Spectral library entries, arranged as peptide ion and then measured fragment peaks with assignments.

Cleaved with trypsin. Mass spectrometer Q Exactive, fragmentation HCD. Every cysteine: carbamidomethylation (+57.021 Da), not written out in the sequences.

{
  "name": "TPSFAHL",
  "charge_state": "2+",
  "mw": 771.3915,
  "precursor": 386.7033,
  "peakList": [[181.110,0.05],[183.092,0.03],[185.092,0.05],[185.129,0.04],[185.165,0.06],[187.087,0.34],[199.108,0.06,"b2"],[201.124,0.03],[207.113,0.06],[209.104,0.13],[215.116,0.05],[215.137,0.04],[223.156,0.04],[229.098,0.03],[232.141,0.04],[235.109,0.03],[243.134,0.04],[246.124,0.37],[246.154,0.03],[250.154,0.14],[251.151,0.10,"y2-H2O"],[256.634,0.06],[260.197,0.03],[268.166,0.08],[269.161,0.45,"y2"],[270.632,0.06],[274.119,0.09],[279.638,0.05],[298.097,0.03],[305.161,0.03],[314.147,0.03],[322.189,0.03,"y3-H2O"],[325.187,0.04],[332.162,0.06],[336.180,0.11,"y6^2"],[340.199,0.14,"y3"],[342.215,0.06],[345.225,0.06],[354.227,0.03],[354.730,0.03],[356.172,0.06],[359.240,0.05],[367.209,0.03],[368.746,0.03],[377.260,0.03],[402.247,0.40],[403.198,0.07],[415.210,0.13],[439.267,0.04],[443.204,0.14],[461.213,0.05],[482.272,0.07],[487.268,0.07,"y4"],[499.299,1.00],[501.790,0.13],[512.262,0.07],[528.294,0.04],[540.257,0.06],[556.287,0.04,"y5-H2O"],[574.299,0.30,"y5"],[584.282,0.03],[588.331,0.04],[659.362,0.05],[671.350,0.04,"y6"]]
}
Match probability: 98%

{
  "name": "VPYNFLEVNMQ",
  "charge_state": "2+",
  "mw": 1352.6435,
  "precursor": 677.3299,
  "peakList": [[183.113,0.16],[183.149,0.10],[185.129,0.09],[185.166,0.09],[187.144,0.14],[197.129,0.38,"b2"],[199.181,0.12],[199.982,0.07],[200.139,0.07],[201.124,0.18],[214.118,0.17],[215.140,0.15],[216.099,0.09],[227.103,0.18],[227.175,0.08],[229.064,0.15],[232.113,0.08],[233.129,0.35],[233.165,0.10],[234.124,0.10],[235.107,0.17],[242.152,0.15],[243.133,0.22],[244.092,0.12],[244.166,0.60],[245.129,0.07],[249.160,0.13],[260.103,0.09],[261.123,0.22],[262.120,0.23],[263.072,0.09],[263.253,0.09],[266.151,0.11],[268.167,0.09],[278.117,0.84,"y2"],[297.120,0.11],[360.193,0.10,"b3"],[375.165,1.00,"PYN internal"],[375.206,0.10,"NFL internal"],[425.185,0.15,"YNF internal"],[434.217,0.14],[442.271,0.09],[465.454,0.10],[474.236,0.42,"b4"],[476.733,0.10],[494.238,0.19],[504.242,0.14],[522.236,0.74,"PYNF internal"],[523.227,0.12],[540.274,0.12],[590.301,0.15],[593.305,0.18,"a5"],[607.327,0.10],[621.304,0.46,"b5"],[635.317,0.59,"PYNFL internal"],[673.143,0.15],[734.393,0.13,"b6"],[747.339,0.43],[748.352,0.13],[764.362,0.52,"PYNFLE internal"],[846.393,0.16],[863.429,0.54,"b7"]]
}
Match probability: 99%

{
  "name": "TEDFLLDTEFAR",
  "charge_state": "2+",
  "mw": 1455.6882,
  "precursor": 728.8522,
  "peakList": [[185.092,0.16],[187.071,0.17],[192.102,0.23],[195.113,0.16],[200.140,0.20],[201.124,0.25],[203.103,0.31,"a2"],[213.087,0.25,"b2-H2O"],[215.140,0.18],[222.095,0.21],[228.135,0.20],[231.098,0.31,"b2"],[233.165,0.15],[237.124,0.20],[240.135,0.09],[247.108,0.53],[263.103,0.09],[265.119,0.26],[267.117,0.70],[270.108,0.09],[278.115,0.24],[295.112,0.20],[310.177,0.25],[334.107,0.28],[346.125,0.36,"b3"],[346.179,0.09],[361.194,0.17],[409.154,0.24],[433.208,0.22],[457.291,0.17],[618.383,0.16],[623.318,0.55,"y5"],[676.881,0.44],[689.434,0.14],[716.443,0.09],[717.449,0.34],[717.777,0.19],[719.410,1.00],[722.109,0.15],[722.442,0.30],[722.782,0.30],[723.106,0.23],[738.342,0.37,"y6"],[748.397,0.09],[851.424,0.51,"y7"],[863.429,0.16],[864.410,0.16],[934.461,0.34],[958.482,0.15],[959.493,0.16],[964.509,0.26,"y8"],[965.500,0.15],[1003.555,0.17],[1004.570,0.27],[1005.567,0.39],[1015.619,0.17],[1075.600,0.19],[1076.607,0.36],[1106.526,0.09],[1111.581,0.19,"y9"],[1144.573,0.09],[1161.590,0.16],[1189.698,0.15],[1226.597,0.27,"y10"]]
}
Match probability: 99%